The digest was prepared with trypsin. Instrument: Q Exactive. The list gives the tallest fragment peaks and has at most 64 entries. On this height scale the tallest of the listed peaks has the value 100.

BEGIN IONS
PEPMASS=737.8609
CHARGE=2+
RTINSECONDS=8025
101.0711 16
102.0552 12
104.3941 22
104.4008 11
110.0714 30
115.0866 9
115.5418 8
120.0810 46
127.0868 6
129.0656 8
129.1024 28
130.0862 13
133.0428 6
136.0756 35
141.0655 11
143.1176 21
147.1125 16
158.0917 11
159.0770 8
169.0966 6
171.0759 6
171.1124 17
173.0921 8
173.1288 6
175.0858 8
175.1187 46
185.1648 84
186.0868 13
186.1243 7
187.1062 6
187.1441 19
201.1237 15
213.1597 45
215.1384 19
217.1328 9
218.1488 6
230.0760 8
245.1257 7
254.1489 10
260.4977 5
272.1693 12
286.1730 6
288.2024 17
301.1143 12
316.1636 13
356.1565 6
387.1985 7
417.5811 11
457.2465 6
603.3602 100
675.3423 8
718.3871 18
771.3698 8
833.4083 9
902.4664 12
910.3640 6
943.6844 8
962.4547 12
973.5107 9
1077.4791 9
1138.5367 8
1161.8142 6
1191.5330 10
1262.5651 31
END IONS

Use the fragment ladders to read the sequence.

A precursor at m/z 737.8609 with charge 2+ means a neutral mass of 1473.707 Da.

y ladder, read from the C-terminal end, beginning with water plus a proton (19.018):
y1 175.1187: +156.1009 = R
y2 288.2024: +113.0837 = L/I
y? 603.3602: +315.1578 = a gap of unknown composition
y? 718.3871: +115.0269 = D
y? 833.4083: +115.0212 = D
y? 962.4547: +129.0464 = E
y? 1077.4791: +115.0244 = D
y? 1191.5330: +114.0539 = N
y? 1262.5651: +71.0321 = A
Subtract the last y ion from the whole peptide (MH+): 212.15 = a gap that fits L/I + V (order open)

Partial sequence: {212.15}ANDEDD{315.1578}LR. Leu and Ile weigh the same, so both are written L.

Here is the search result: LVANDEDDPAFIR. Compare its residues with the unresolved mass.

- LV: calculated 212.152, observed 212.15
- PAF: calculated 315.158, observed 315.1578
Whole peptide: calculated 1473.710 Da, measured 1473.707.

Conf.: very high
Assignments: imm. E = 102.0552, imm. F = 120.0810, internal VA-CO = 143.1176, y1-NH3 = 158.0917, internal PA = 169.0966, internal VA = 171.1124, y1 = 175.1187, a2 = 185.1648, internal AN = 186.0868, b2 = 213.1597, internal ND = 230.0760, y2 = 288.2024, internal AND = 301.1143, internal PAF = 316.1636, y5 = 603.3602, y6 = 718.3871, y7 = 833.4083, y8 = 962.4547, y9 = 1077.4791, y10 = 1191.5330, y11 = 1262.5651